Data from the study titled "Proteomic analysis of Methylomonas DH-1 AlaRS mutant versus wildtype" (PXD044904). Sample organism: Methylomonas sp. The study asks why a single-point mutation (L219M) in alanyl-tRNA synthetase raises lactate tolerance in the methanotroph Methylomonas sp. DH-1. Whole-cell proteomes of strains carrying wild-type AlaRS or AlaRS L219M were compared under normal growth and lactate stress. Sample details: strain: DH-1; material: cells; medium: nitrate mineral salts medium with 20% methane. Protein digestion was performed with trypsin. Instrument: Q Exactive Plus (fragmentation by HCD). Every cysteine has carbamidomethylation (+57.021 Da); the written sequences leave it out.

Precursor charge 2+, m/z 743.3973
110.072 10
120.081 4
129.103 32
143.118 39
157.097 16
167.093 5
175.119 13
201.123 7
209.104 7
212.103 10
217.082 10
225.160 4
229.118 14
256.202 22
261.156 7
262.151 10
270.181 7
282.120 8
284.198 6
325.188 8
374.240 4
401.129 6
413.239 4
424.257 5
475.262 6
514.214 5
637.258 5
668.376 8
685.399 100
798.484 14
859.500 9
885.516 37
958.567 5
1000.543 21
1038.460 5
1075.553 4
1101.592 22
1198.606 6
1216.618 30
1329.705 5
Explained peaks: 175.119 (y1 +R), 262.151 (y2 +S), 475.262 (y4 +NV), 685.399 (y6 +PL), 798.484 (y7 +L), 885.516 (y8 +S), 1000.543 (y9 +D), 1101.592 (y10 +T), 1216.618 (y11 +D), 1329.705 (y12 +I), 157.097 (b2 +GV), 270.181 (b3 +I), 668.376 (y6-NH3), 1198.606 (y11-H2O), 129.103 (a2), 201.123 (int SL), 217.082 (int DT), 229.118 (int ID), 325.188 (int PLN), 424.257 (int PLNV)
Peptide call: GVIDTDSLPLNVSR
Probability correct: 0.99
Calculated mass: 1484.7835 Da
Precursor error: -2.3 ppm
Backbone bonds with an ion: 10 of 13
Neutral mass: 1484.780 Da